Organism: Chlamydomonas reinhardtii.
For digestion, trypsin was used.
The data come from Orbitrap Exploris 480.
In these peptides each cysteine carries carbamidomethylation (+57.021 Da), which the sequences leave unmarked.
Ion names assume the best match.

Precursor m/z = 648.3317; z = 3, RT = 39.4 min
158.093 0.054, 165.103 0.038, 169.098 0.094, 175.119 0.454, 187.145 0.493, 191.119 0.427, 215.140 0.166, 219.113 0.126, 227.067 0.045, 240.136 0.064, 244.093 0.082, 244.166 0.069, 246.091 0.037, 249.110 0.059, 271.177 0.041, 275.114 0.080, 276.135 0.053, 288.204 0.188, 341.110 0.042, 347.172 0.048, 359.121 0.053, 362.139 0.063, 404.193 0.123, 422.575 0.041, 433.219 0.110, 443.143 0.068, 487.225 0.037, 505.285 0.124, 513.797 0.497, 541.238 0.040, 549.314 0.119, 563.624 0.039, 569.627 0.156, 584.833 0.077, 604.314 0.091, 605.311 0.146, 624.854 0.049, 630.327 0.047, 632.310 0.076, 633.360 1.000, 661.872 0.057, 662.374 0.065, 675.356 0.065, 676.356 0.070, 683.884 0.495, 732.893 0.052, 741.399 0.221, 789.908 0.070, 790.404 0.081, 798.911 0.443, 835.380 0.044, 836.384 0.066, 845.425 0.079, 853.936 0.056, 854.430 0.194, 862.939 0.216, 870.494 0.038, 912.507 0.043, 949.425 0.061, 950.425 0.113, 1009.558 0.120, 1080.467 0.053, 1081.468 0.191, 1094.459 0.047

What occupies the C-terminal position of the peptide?
R (arginine).

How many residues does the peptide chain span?
Residue count: 17.

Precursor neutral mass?
1941.973 Da, from (m/z − 1.00728) × 3.

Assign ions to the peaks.
175.12 y1; 513.80 y8++; 549.31 y9++; 584.83 y10++; 633.36 y11++; 683.88 y12++; 741.40 y13++; 798.91 y14++; 862.94 y15++; 219.11 b2; 347.17 b3; 158.09 y1-NH3; 433.22 y3-H2O; 912.51 y7-NH3; 1009.56 y8-NH3; 505.29 y8-NH3++; 624.85 y11-NH3++; 789.91 y14-H2O++; 790.40 y14-NH3++; 853.94 y15-H2O++; 854.43 y15-NH3++; 191.12 a2; 169.10 int. PA; 240.14 int. PAA; 244.09 int. QD; 276.14 int. FQ; 359.12 int. QDD

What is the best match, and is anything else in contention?
AFQDDTPAAPPPKREFR, secure
Probable co-eluting peptide: TIMNCATVCPK [z=2] - 215.14 b2; 244.17 y2; 604.31 y5; 675.36 y6; 835.38 y7; 949.43 y8; 1080.47 y9